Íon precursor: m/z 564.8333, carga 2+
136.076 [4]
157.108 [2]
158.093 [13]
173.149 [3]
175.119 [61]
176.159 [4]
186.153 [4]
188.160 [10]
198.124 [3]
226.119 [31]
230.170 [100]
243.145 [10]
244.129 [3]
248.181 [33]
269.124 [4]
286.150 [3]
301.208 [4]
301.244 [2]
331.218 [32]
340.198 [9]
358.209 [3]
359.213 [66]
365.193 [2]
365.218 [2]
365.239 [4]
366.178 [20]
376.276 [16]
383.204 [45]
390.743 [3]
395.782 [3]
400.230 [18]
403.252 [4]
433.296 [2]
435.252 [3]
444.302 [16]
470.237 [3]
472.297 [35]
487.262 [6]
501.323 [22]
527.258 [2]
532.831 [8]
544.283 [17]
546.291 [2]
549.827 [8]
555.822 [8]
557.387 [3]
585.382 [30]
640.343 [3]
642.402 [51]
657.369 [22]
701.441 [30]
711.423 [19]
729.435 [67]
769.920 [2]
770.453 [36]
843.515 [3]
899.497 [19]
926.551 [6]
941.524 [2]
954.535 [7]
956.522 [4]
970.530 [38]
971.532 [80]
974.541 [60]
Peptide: [TMT6plex]-EILGSPQR
Confidence: 0.99
Calculated monoisotopic mass: 1127.6502 Da
Error: +1.7 ppm
Backbone bonds with an ion: 6 of 7
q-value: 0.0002
Protein match: Brefeldin A-inhibited guanine nucleotide-exchange protein 3 (ARFGEF3, Q5TH69)
Protein positions: 368-375
Protein's organism: Homo sapiens
Interpreted peaks: 175.119 y1 | 400.230 y3 | 487.262 y4 | 544.283 y5 | 657.369 y6 | 770.453 y7 | 359.213 b1 | 472.297 b2 | 585.382 b3 | 642.402 b4 | 729.435 b5 | 157.108 y1-H2O | 158.093 y1-NH3 | 286.150 y2-NH3 | 383.204 y3-NH3 | 470.237 y4-NH3 | 527.258 y5-NH3 | 640.343 y6-NH3 | 711.423 b5-H2O | 331.218 a1 | 444.302 a2 | 557.387 a3 | 701.441 a5 | 555.822 prec-H2O²⁺ | 198.124 internal PQ-CO | 226.119 internal PQ | 230.170 cleaved tag

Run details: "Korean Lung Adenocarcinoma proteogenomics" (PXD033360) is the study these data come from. This sample is of Homo sapiens origin. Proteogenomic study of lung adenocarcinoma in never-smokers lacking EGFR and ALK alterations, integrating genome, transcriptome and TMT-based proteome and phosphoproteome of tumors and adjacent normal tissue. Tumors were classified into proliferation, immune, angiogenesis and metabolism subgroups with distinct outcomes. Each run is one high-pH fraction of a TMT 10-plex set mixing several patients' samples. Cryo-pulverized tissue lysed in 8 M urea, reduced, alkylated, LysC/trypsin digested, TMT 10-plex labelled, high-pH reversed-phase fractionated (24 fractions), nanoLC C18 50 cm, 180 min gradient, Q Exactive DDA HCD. Experimental condition: material: lung tissue; clinical group: never-smoker lung adenocarcinoma without EGFR or ALK alteration; extract: tryptic peptides, high-pH reversed-phase fraction, global proteome; fraction: 17. Protease for the digest: trypsin. Mass spectrometer: Q Exactive. Fragmentation method: HCD.